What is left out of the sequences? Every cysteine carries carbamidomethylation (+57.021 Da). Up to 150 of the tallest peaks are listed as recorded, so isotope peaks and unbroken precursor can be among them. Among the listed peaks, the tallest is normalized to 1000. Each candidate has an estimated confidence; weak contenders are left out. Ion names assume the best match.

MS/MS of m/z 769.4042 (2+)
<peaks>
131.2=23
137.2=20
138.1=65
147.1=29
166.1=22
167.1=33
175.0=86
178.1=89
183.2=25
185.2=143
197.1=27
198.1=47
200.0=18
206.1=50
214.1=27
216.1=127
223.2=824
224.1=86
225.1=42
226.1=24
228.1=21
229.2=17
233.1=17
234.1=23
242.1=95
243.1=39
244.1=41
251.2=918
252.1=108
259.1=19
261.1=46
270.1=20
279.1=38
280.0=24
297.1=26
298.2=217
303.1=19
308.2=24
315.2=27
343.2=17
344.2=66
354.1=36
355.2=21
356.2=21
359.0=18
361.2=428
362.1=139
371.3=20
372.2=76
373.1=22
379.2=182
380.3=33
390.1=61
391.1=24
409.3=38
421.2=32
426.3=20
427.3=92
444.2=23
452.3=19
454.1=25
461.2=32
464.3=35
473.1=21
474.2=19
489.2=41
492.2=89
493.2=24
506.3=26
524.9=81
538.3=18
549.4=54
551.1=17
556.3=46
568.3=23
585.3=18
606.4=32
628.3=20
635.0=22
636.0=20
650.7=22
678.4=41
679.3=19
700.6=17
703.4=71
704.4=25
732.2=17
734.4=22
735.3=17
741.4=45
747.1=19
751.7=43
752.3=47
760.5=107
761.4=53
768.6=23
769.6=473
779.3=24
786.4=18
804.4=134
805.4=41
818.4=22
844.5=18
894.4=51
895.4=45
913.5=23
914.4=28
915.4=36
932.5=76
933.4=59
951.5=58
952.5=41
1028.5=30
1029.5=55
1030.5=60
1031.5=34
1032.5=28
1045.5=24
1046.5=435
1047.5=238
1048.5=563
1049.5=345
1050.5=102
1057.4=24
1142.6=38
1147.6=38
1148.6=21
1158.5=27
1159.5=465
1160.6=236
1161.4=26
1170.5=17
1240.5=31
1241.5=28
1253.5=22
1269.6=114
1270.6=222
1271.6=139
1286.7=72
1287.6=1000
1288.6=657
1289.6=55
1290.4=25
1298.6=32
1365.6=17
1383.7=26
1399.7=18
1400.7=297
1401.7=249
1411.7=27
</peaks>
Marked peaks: y1-H2O+ 167.1, y1+ 185.2, a2+ 223.2, b2-H2O+ 233.1, b2+ 251.2, y2+ 298.2, b3-H2O+ 361.2, b3+ 379.2, b3+ M+1 380.3, y3+ 427.3, a4+ 464.3, b4+ 492.2, b4+ M+1 493.2, y4+ 556.3, b5+ 606.4, y5+ 703.4, y5+ M+1 704.4, b6+ 734.4, prec-H2O++ 760.5, y6+ 804.4, y6+ M+1 805.4, b7-NH3+ 818.4, y7-H2O+ 914.4, y7-NH3+ 915.4, y7+ 932.5, y8-H2O+ 1028.5, y8-NH3+ 1029.5, y8+ 1046.5, y8+ M+1 1047.5, y9-NH3+ 1142.6, y9+ 1159.5, y9+ M+1 1160.6, b10+ 1240.5, b10+ M+1 1241.5, y10-H2O+ 1269.6, y10-NH3+ 1270.6, y10-NH3+ M+1 1271.6, y10+ 1287.6, y10+ M+1 1288.6, y11-NH3+ 1383.7, y11+ 1400.7, y11+ M+1 1401.7
Rank 1: HLQINQTFEELR(+10)
Confidence: confident
Theoretical neutral mass: 1536.7924 Da | Bond coverage: 11 of 11 | Observed mass: 1536.794 Da

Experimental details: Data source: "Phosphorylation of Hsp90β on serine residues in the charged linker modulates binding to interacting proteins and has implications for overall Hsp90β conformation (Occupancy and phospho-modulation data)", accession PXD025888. The sample material stems from Homo sapiens. What were the spectra measured on? Orbitrap Fusion. The fragment scans are low resolution (about ±0.5 m/z).